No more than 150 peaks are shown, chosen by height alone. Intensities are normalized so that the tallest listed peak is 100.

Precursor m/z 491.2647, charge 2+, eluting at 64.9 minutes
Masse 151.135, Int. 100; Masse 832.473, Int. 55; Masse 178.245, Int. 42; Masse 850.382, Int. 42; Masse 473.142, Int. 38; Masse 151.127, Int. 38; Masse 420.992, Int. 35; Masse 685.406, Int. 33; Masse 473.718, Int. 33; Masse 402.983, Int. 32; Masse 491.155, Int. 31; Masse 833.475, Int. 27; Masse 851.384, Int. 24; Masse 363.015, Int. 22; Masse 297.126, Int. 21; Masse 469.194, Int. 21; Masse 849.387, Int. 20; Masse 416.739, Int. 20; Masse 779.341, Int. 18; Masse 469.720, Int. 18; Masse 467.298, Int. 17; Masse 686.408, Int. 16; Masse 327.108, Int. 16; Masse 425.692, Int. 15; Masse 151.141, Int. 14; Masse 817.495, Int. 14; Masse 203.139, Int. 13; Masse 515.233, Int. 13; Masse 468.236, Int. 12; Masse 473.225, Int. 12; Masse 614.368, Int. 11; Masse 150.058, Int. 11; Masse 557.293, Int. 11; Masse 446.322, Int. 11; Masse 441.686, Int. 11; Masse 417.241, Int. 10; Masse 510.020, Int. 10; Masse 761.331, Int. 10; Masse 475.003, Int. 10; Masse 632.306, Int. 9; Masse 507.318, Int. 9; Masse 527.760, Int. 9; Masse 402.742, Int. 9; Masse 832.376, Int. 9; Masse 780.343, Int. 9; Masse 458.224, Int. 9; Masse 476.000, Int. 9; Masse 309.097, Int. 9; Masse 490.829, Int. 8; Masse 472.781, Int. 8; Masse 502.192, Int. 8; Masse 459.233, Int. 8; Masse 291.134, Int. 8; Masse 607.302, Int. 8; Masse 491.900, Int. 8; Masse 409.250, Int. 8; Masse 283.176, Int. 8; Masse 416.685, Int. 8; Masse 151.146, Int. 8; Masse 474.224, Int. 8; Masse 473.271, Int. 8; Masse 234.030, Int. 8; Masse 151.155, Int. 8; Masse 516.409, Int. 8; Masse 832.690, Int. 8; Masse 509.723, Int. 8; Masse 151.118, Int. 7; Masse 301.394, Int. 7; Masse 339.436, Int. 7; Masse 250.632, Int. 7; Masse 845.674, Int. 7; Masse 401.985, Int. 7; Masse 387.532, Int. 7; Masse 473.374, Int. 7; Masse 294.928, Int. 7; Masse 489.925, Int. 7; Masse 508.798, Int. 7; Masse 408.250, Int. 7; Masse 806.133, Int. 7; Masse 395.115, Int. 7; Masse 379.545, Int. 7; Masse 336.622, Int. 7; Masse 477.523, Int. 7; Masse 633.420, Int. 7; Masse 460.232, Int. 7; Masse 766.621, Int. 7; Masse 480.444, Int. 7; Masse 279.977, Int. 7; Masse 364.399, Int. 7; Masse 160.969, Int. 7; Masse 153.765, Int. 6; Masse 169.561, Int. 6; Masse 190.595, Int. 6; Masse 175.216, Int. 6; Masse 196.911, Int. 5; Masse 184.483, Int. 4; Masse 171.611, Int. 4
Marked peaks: 150.058 y1, 297.126 y2, 515.233 y4, 283.176 b3, 467.298 b5, 614.368 b6, 685.406 b7, 832.473 b8, 416.739 b8(2+), 417.241 b8(2+) iso1, 686.408 b7 iso1, 833.475 b8 iso1
Best hit: GPKALFAFM [near certain, 99%]
Elemental formula: C48H72N10O10S
Theoretical neutral mass: 980.5154 Da
Error: -0.5 ppm
Matched intensity: 18%
Bond coverage: 5 of 8
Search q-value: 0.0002
Species: Homo sapiens
Residues whose order the peaks leave open: G1-K3, A4-L5

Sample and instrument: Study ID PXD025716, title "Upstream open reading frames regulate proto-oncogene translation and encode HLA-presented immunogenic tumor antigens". Taxon: Homo sapiens. Sample conditions: material: CD34-enriched hematopoietic progenitor cells from mobilized blood; clinical group: benign (no hematological malignancy); extract: HLA class I peptides (W6/32 immunoaffinity); method: nano-LC-MS/MS, Orbitrap Fusion Lumos, CID, positive. The peptides went into the measurement without being digested by a protease. Fragmentation type: CID.